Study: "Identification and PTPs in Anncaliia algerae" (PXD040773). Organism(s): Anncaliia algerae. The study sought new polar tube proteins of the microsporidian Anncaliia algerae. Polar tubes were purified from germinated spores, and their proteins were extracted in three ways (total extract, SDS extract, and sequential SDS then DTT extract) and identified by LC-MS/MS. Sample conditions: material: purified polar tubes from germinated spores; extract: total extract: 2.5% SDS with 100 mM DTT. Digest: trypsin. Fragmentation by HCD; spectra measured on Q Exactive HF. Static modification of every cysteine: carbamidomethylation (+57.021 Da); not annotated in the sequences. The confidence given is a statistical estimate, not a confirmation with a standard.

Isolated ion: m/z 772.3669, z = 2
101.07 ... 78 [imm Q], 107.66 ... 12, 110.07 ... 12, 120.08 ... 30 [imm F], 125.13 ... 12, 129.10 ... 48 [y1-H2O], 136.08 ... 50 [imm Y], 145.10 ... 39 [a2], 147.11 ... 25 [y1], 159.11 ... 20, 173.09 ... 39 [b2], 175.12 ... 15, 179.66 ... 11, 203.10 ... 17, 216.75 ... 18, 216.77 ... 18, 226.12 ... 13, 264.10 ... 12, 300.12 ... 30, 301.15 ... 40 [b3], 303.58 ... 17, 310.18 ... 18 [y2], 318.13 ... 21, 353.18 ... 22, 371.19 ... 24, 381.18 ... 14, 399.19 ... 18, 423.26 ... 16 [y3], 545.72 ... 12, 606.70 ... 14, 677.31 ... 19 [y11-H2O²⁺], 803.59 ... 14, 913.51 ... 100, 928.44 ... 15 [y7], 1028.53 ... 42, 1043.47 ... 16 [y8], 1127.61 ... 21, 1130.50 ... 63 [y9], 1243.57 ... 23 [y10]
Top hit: TAQLSDFDDQLYK
How sure: 99%
Modifications: none | Elemental formula: C68H102N16O25 | Theoretical neutral mass: 1542.7202 Da | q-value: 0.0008 | Source protein: serine--tRNA ligase (H312_03435, A0A059EWD4) | Organism: Anncaliia algerae